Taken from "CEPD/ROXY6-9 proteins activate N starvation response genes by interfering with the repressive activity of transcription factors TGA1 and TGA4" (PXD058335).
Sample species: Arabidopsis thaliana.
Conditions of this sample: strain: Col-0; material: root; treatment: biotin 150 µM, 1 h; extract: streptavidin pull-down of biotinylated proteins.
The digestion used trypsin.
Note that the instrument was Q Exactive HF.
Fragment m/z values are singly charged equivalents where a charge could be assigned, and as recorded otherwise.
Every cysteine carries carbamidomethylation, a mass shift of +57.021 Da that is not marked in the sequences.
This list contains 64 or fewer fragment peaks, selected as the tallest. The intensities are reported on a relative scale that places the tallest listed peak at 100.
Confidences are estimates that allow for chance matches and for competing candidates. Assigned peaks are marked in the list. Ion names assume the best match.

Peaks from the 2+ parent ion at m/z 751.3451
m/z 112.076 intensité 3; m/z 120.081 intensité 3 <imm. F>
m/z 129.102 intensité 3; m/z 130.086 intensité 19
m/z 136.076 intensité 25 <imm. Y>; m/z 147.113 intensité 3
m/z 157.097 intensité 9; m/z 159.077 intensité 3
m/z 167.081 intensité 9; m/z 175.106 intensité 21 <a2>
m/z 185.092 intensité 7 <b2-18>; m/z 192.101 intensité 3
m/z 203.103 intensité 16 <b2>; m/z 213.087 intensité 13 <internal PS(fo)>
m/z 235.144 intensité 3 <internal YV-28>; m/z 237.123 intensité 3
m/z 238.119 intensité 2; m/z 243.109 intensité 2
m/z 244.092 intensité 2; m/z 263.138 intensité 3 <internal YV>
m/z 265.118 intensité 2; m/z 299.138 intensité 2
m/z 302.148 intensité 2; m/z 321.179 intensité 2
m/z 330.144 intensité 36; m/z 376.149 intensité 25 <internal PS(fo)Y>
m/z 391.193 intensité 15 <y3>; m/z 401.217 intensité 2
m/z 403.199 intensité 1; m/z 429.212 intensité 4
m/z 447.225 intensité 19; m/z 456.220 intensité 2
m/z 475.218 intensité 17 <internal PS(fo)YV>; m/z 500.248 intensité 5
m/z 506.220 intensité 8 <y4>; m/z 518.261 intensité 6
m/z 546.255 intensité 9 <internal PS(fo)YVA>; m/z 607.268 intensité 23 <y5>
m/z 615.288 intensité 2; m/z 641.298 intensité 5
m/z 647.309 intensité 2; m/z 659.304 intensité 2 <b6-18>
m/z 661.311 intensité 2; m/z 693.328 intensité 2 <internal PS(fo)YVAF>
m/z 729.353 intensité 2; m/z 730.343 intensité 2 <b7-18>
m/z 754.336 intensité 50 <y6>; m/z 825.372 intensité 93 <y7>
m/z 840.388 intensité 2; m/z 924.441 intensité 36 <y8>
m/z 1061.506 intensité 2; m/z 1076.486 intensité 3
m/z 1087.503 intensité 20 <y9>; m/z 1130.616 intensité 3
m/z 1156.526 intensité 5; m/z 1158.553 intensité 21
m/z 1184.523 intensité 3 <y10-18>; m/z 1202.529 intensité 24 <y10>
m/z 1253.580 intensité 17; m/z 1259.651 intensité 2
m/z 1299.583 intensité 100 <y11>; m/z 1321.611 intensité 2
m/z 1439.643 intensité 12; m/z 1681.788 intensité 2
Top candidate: TTPS(fo)YVAFTDSER (90%)
Modifications: formylation on S4
Error: +1.6 ppm
Intensity explained: 69%
Observed mass: 1500.676 Da